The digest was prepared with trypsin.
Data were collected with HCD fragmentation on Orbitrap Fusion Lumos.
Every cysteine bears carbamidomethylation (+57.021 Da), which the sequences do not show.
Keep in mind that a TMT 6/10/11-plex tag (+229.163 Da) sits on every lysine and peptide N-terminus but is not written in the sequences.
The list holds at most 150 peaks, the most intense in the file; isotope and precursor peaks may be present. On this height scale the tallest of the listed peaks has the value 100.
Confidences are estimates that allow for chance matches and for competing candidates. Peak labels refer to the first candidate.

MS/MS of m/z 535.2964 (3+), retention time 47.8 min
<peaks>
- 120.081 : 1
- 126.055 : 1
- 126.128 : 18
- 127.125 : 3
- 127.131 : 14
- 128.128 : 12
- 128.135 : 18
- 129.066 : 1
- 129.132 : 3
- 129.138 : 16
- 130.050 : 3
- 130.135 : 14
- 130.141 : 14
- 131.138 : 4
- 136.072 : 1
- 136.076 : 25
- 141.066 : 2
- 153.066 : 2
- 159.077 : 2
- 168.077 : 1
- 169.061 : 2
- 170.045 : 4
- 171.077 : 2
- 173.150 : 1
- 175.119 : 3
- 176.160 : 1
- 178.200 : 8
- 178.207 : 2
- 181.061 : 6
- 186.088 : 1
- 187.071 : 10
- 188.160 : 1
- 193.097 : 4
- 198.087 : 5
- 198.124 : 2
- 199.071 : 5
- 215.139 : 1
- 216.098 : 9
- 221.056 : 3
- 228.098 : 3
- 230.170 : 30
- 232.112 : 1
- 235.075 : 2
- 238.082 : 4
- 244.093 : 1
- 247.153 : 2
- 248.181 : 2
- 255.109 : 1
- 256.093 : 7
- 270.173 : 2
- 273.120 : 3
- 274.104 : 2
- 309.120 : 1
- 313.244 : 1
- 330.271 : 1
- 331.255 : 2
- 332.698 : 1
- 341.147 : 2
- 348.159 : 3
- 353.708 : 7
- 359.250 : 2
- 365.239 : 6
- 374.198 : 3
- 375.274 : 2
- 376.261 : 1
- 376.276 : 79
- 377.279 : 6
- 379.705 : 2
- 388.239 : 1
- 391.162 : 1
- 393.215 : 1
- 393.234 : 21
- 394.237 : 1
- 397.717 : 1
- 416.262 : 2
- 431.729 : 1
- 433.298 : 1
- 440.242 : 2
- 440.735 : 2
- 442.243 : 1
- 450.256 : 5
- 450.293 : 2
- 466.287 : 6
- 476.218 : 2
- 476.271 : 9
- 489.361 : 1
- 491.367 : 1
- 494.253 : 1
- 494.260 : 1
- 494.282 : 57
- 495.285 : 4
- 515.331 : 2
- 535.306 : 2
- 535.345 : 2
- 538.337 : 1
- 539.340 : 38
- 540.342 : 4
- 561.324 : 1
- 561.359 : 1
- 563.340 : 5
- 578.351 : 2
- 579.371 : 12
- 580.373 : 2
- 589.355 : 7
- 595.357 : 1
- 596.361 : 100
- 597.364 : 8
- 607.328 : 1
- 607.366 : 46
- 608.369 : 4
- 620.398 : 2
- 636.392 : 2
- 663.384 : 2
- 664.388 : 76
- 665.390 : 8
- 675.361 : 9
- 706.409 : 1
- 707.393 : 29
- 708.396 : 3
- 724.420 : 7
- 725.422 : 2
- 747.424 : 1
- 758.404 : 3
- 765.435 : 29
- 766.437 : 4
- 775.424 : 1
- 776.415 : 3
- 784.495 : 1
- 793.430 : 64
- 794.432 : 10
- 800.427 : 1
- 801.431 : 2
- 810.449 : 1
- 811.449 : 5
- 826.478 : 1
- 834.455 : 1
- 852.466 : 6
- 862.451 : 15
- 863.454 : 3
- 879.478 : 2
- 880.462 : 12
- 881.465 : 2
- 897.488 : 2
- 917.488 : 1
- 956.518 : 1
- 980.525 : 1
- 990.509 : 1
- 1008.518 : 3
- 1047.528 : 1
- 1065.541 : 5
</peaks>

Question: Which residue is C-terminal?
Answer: That is lysine (K).

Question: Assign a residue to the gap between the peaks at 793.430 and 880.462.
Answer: The separation is 87.032, consistent with serine (S) at residue mass 87.032.

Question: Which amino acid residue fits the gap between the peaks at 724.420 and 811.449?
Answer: The observed gap, 87.029, agrees with the residue mass of serine (S), 87.032.

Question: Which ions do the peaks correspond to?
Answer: 126.13 = reporter; 127.13 = reporter; 127.13 = reporter; 128.13 = reporter; 128.14 = reporter; 129.13 = reporter; 129.14 = reporter; 130.14 = reporter; 130.14 = reporter; 131.14 = reporter; 136.08 = imm. Y; 159.08 = internal GE-28; 169.06 = internal GE-18; 186.09 = internal QG; 187.07 = internal GE; 198.09 = internal SQ-18; 215.14 = internal TL; 216.10 = internal SQ; 230.17 = intact tag; 255.11 = internal SQG-18; 256.09 = internal GES-18; 270.17 = y2^2; 273.12 = internal SQG; 274.10 = internal GES; 359.25 = y1-17; 365.24 = a1; 376.28 = y1; 377.28 = y1 isotope; 393.23 = b1; 394.24 = b1 isotope; 397.72 = y5-17^2; 466.29 = a2; 476.27 = b2-18; 494.28 = b2; 495.29 = b2 isotope; 539.34 = y2; 540.34 = y2 isotope; 578.35 = y3-18; 579.37 = a3; 580.37 = a3 isotope; 589.36 = b3-18; 596.36 = y3; 597.36 = y3 isotope; 607.37 = b3; 608.37 = b3 isotope; 636.39 = a4; 664.39 = b4; 665.39 = b4 isotope; 706.41 = y4-18; 707.39 = y4-17; 708.40 = y4-17 isotope; 724.42 = y4; 725.42 = y4 isotope; 765.44 = a5; 766.44 = a5 isotope; 775.42 = b5-18; 793.43 = b5; 794.43 = b5 isotope; 811.45 = y5; 852.47 = a6; 862.45 = b6-18; 863.45 = b6-18 isotope; 880.46 = b6; 881.47 = b6 isotope; 980.53 = a7; 990.51 = b7-18; 1008.52 = b7; 1047.53 = b8-18; 1065.54 = b8

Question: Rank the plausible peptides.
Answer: YTLGESQGYK
Assignment confidence: 99%

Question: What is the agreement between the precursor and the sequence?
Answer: Calculation gives m/z 535.2959, hence an error of +0.9 ppm.

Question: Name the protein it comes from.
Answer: Leukotriene A-4 hydrolase (Lta4h, P24527), residues 74 to 83.

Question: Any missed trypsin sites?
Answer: Count: 0.

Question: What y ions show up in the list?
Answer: y1, y2, y3, y4 and y5.